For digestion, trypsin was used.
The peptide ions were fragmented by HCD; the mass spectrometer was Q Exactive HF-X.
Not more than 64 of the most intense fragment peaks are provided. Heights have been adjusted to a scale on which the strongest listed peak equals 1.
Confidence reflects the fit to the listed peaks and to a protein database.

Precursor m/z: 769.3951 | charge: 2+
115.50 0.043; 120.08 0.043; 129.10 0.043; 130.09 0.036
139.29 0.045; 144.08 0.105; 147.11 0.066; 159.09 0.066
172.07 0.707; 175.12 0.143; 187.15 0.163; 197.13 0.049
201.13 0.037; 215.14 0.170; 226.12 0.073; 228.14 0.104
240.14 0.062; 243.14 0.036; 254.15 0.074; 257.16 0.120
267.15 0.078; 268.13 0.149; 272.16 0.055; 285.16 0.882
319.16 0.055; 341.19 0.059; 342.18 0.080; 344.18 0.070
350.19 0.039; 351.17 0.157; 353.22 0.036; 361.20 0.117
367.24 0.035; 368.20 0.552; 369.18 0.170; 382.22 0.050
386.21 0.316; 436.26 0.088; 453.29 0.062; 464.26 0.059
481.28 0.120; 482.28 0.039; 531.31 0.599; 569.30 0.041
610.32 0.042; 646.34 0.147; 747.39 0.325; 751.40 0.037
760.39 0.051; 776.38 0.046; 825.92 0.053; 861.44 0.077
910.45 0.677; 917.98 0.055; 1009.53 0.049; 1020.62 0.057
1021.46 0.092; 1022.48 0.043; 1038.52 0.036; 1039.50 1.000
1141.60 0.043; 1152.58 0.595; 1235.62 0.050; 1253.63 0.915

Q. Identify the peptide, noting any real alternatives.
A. NGLTIEYTN(+0.98)GLWR, probability 99%

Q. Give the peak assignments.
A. 175.12: y1+, 361.20: y2+, 531.31: y4+, 646.34: y5+, 747.39: y6+, 910.45: y7+, 1039.50: y8+, 1152.58: y9+, 1253.63: y10+, 172.07: b2+, 285.16: b3+, 386.21: b4+, 1022.48: y8-NH3+, 1235.62: y10-H2O+, 267.15: b3-H2O+, 268.13: b3-NH3+, 368.20: b4-H2O+, 369.18: b4-NH3+, 481.28: b5-H2O+, 610.32: b6-H2O+, 144.08: a2+, 257.16: a3+, 760.39: precursor-H2O++, 187.15: LT-CO internal, 197.13: LT-H2O internal, 215.14: LT internal, 243.14: IE internal, 254.15: GLT-H2O internal, 272.16: GLT internal, 159.09: Imm-W

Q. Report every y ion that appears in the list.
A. y1, y2, y4, y5, y6, y7, y8, y9 and y10.

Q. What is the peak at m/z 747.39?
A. You are looking at y6+ at m/z 747.39, which corresponds to the last 6 residues (TNGLWR), charge 1+.